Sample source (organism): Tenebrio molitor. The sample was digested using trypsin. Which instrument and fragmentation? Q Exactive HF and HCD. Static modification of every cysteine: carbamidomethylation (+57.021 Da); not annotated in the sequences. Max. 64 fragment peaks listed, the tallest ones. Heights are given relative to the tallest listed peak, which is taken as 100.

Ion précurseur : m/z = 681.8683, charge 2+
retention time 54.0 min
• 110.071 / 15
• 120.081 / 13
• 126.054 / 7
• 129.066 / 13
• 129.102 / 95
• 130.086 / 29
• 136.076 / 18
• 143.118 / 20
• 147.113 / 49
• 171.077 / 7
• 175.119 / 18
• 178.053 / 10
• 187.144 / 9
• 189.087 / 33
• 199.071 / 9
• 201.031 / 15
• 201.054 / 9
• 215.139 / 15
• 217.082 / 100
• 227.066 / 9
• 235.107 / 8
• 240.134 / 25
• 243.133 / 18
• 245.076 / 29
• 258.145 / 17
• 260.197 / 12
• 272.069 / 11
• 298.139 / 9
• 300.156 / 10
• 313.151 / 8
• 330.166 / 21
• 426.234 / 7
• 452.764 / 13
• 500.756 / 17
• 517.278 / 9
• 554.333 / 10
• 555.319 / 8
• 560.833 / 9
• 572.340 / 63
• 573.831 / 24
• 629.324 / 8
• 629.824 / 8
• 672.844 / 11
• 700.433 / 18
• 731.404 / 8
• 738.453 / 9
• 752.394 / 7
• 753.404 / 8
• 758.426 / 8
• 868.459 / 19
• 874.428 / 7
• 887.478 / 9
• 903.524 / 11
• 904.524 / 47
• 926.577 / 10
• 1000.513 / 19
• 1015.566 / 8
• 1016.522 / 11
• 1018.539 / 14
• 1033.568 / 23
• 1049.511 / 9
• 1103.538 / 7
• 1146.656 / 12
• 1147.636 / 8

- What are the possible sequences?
  SELEGFKPTNLK (almost certain)

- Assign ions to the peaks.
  {"b_2": 217.082, "y_1-H2O": 129.102, "y_5": 572.340, "y_1": 147.113, "y_8": 904.524, "a_2": 189.087, "y_1-NH3": 130.086, "y_10++": 573.831, "y_9": 1033.568, "b_3": 330.166, "int(EL)": 243.133, "y_6": 700.433, "int(EL-CO)": 215.139, "imm(F)": 120.081, "y_8++": 452.764, "y_10": 1146.656, "y_2": 260.197, "y_5-H2O": 554.333, "int(LEG)": 300.156, "b_2-H2O": 199.071, "int(PTN)": 313.151, "y_5-NH3": 555.319, "b_10": 1103.538, "int(PTNL)": 426.234}

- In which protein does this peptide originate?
  RanBP2-type domain-containing protein (GEV33_013124, A0A8J6H7W6), residues 382 to 393.

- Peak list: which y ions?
  y1, y2, y5, y6, y8, y9 and y10.

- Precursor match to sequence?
  Against the calculated m/z of 681.8668, the error is +2.2 ppm.